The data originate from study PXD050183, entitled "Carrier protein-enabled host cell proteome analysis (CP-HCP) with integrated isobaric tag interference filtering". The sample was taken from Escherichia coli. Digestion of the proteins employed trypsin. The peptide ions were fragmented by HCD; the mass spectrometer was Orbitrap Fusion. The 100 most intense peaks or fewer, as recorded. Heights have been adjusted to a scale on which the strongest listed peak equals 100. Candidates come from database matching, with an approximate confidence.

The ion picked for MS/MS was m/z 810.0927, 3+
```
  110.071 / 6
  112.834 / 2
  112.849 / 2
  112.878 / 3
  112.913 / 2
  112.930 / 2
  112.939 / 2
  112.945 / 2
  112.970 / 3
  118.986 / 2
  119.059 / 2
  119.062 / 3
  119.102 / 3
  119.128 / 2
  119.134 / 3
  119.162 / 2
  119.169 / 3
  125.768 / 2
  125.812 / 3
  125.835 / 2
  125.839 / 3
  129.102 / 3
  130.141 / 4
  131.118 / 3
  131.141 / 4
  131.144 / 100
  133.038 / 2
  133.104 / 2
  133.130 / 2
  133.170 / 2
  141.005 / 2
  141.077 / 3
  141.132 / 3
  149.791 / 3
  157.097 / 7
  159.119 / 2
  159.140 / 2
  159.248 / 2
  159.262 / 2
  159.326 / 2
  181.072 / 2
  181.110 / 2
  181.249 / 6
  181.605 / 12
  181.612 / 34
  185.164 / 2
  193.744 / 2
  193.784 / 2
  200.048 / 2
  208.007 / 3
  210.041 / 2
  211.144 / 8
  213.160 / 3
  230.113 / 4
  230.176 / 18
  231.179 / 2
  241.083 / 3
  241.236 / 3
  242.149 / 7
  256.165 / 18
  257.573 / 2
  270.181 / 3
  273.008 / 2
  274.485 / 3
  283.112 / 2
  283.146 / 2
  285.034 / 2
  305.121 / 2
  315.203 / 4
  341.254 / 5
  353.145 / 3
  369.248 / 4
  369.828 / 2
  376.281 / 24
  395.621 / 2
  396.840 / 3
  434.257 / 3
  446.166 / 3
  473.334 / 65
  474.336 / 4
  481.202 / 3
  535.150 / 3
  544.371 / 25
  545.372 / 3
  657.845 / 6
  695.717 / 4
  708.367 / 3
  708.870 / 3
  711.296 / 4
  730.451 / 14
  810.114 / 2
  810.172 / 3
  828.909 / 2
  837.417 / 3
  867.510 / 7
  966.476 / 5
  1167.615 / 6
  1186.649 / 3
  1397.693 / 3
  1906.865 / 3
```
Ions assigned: 376.281: y1 +K(tmt); 473.334: y2 +P; 544.371: y3 +A; 730.451: y4 +W; 867.510: y5 +H; 434.257: y5^2+; 1167.615: y8 +GNE; 657.845: y9^2+ +F; 708.367: y10^2+ +T; 966.476: y15^2+; 157.097: b2 +VG; 256.165: b3 +V; 369.248: b4 +L; 1397.693: y10-H2O; 341.254: a4; 185.164: internal VL-CO; 213.160: internal VL; 230.113: internal TQ; 242.149: internal LQ; 270.181: internal GVL; 110.071: imm. H; 130.141: tag reporter; 131.141: tag reporter; 131.144: tag reporter; 474.336: y2 13C; 545.372: y3 13C; 708.870: y10^2+ 13C
Candidates: {"VGVLQGTTQETFGNEHWAPK(tmt)": "99%"}
Modified residues: a TMT 6/10/11-plex tag on K20; Theoretical neutral mass: 2427.2386 Da; Error: +7.3 ppm; Share of listed intensity explained: 57%; Bond coverage: 12 of 19; From protein: Histidine-binding periplasmic protein (hisJ, P0AEU2); Residues: 136-155; Measured neutral mass: 2427.256 Da